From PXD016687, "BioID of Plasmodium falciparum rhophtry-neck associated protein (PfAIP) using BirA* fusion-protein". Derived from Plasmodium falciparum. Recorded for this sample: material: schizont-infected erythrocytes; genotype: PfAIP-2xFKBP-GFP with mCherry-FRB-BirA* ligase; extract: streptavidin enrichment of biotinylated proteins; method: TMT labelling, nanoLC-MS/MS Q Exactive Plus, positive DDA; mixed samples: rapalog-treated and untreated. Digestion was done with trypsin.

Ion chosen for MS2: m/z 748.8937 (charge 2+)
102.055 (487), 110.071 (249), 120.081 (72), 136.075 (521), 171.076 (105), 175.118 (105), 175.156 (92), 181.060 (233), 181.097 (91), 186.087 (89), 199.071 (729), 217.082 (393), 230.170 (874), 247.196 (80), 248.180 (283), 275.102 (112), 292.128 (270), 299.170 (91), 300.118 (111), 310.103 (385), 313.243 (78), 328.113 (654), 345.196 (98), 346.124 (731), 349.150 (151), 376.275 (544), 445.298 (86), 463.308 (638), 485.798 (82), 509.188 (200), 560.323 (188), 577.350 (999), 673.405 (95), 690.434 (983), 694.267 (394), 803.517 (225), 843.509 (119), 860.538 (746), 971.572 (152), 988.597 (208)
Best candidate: [Acetyl]-SSEYQGLLNSK[TMT6plex] - high
Modified residues: acetylation on the N-terminus and a TMT 6/10/11-plex tag on K11
Formula: C62[13C]4H106N15[15N]O23
Calculated mass: 1495.7721 Da
Matched intensity: 84%
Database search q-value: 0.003
Protein match: COPI associated protein (PF3D7_1409400, Q8IM01)
Species: Plasmodium falciparum
Precursor neutral mass: 1495.773 Da
Order taken from the database: S1-S2
Peak labels: 577.350 (y3), 690.434 (y4), 230.170 (tag ion), 860.538 (y6), 346.124 (b3), 199.071 (b2-H2O), 328.113 (b3-H2O), 463.308 (y2), 376.275 (y1), 136.075 (Y immonium), 102.055 (a1), 694.267 (b6), 217.082 (b2), 292.128 (internal YQ), 803.517 (y5), 988.597 (y7), 509.188 (b4), 560.323 (y3-NH3), 971.572 (y7-NH3), 349.150 (internal YQG), 843.509 (y6-NH3), 673.405 (y4-NH3), 299.170 (internal QGL), 186.087 (internal QG), 445.298 (y2-H2O), 485.798 (y7-H2O 2+)